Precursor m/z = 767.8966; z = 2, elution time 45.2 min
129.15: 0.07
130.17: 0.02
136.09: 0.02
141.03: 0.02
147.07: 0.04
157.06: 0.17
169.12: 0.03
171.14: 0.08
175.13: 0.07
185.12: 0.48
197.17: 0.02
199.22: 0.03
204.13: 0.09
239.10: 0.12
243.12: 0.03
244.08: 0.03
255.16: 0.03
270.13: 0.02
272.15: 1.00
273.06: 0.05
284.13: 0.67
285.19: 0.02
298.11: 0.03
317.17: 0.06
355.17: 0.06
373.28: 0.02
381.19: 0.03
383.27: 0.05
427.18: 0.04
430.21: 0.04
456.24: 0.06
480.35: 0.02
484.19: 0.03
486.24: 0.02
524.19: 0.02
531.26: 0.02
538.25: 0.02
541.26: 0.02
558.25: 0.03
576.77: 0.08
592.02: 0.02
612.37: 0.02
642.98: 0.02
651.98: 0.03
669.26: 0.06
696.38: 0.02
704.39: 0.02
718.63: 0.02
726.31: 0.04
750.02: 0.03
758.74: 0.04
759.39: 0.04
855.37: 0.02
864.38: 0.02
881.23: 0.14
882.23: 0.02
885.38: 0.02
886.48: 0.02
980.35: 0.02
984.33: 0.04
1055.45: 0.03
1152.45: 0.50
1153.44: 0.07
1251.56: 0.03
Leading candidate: AIVVPAEENQPDPR
Assignment confidence: 99%
Not ruled out: none in contention
Chemical formula: C66H107N19O23
Calculated monoisotopic mass: 1533.7787 Da
Share of listed intensity explained: 67%
Precursor neutral mass: 1533.779 Da
Fragment ions: 272.15 -> y2, 284.13 -> b3, 1152.45 -> y10, 185.12 -> b2, 157.06 -> a2 or y1-H2O, 576.77 -> y10(2+), 175.13 -> y1, 1153.44 -> y10 13C, 355.17 -> a4, 383.27 -> b4, 726.31 -> y6, 984.33 -> y8, 1055.45 -> y9, 484.19 -> y4, 1251.56 -> y11, 255.16 -> y2-NH3, 855.37 -> y7, 612.37 -> y5, 480.35 -> b5

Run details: The sample was taken from Salmonella phage SPN3US. Sample conditions: material: cells; medium: M9CA medium with glucose. enzyme=trypsin. Tandem mass spectra were obtained on Orbitrap Fusion Lumos. The fragment scans are low resolution (about ±0.5 m/z).